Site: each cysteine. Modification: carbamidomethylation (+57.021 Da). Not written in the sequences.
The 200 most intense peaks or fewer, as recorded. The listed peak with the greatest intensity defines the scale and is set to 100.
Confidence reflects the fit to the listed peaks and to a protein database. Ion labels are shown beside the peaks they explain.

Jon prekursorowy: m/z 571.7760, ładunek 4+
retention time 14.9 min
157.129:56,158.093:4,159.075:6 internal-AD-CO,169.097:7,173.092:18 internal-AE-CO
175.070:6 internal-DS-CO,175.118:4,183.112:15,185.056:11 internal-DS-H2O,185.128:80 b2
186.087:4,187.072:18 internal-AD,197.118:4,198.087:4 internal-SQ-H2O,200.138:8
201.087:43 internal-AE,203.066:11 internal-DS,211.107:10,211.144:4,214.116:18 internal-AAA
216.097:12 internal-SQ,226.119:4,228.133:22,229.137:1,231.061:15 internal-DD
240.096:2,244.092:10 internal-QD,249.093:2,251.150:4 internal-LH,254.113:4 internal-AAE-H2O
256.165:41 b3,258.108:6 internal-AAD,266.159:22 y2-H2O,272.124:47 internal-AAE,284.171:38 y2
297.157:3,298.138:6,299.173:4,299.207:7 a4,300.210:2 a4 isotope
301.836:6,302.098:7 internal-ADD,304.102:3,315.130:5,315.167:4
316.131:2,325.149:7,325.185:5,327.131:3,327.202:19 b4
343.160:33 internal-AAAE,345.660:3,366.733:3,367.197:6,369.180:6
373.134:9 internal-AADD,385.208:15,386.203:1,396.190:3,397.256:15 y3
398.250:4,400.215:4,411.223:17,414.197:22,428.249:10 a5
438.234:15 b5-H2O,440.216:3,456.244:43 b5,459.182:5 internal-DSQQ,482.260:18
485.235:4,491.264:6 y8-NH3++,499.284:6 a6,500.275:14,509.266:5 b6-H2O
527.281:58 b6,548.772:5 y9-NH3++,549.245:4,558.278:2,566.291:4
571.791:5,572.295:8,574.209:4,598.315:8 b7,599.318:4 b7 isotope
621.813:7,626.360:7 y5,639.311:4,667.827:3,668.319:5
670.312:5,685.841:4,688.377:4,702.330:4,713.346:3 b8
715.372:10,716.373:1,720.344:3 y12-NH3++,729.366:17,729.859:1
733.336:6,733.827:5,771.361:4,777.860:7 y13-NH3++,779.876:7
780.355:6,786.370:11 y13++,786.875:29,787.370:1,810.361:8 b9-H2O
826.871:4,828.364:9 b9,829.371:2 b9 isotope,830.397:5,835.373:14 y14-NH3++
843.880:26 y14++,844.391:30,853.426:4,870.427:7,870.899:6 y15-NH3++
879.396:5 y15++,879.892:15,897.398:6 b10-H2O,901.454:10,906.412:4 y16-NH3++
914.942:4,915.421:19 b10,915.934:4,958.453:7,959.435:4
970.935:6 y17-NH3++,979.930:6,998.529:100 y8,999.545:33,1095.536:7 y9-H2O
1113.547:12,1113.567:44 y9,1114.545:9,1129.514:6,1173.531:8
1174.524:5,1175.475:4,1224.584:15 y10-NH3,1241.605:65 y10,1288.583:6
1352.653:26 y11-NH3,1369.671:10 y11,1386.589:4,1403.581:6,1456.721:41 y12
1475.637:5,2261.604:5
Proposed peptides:
- LAAAEAADDSQQDSRETQLHK - 99%
Elemental formula: C92H150N30O38
Bond coverage: 15 of 20

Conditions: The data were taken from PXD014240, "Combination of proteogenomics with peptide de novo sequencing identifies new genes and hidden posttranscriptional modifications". The sample derives from Sordaria macrospora. Recorded for this sample: strain: R19027 (wild type); genotype: wild type; genome: PRJNA391581; material: mycelium; time: 7 days; medium: BMM liquid medium; method: trypsin digestion, pH 8. Peptides were produced with trypsin as the protease.